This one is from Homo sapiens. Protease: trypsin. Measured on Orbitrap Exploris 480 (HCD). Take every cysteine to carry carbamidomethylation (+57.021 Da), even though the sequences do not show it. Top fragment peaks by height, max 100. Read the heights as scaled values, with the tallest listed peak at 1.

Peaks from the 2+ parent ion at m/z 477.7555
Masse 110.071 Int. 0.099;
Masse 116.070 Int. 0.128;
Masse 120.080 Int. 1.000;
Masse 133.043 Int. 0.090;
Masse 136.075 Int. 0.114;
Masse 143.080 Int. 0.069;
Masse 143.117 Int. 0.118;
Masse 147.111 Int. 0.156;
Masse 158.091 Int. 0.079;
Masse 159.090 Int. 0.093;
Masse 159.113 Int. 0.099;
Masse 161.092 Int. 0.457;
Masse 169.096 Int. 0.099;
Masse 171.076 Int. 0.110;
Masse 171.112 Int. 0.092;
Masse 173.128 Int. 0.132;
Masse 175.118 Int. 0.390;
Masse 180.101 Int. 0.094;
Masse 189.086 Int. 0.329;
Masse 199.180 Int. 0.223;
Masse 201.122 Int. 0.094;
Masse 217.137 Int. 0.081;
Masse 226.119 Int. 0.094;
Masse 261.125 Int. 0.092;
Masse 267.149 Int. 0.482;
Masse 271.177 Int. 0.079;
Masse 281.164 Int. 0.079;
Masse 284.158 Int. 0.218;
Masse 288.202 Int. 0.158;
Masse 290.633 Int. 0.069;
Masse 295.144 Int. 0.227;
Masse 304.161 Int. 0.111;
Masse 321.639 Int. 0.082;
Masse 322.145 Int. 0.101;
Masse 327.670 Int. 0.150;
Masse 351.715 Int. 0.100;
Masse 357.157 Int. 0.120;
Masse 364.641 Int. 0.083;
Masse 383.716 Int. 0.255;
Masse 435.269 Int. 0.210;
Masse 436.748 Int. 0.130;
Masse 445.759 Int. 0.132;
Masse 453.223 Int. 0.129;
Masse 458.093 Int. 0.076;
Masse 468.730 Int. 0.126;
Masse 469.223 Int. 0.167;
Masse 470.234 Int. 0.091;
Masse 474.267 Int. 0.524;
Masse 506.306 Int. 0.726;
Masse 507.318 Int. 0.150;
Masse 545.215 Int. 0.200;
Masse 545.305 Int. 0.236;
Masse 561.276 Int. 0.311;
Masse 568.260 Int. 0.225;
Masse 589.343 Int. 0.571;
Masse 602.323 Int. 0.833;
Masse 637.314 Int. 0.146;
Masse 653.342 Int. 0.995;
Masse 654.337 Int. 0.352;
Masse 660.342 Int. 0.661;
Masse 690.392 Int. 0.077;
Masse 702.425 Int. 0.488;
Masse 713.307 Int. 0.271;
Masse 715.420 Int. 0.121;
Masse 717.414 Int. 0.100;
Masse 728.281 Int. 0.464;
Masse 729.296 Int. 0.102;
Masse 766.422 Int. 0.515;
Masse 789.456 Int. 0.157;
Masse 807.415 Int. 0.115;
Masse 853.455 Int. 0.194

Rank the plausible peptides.
1. TSLM[Oxidation]AFLR (firm)

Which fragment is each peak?
120.080 imm(F) | 158.091 y1-NH3 | 161.092 a2 | 171.076 b2-H2O | 175.118 y1 | 189.086 b2 | 271.177 y2-NH3 | 284.158 b3-H2O | 288.202 y2 | 351.715 y6-CH4SO^2 | 383.716 y6^2 | 435.269 y3 | 445.759 precursor-CH4SO^2 | 506.306 y4 | 589.343 y5-CH4SO | 653.342 y5 | 702.425 y6-CH4SO | 766.422 y6 | 789.456 y7-CH4SO | 853.455 y7
Another precursor seems to contribute: MGPAMGPALGAGIER (3+), giving 304.161 y2 | 357.157 b4 | 474.267 y4 | 545.305 y5 | 602.323 y6 | 713.307 b8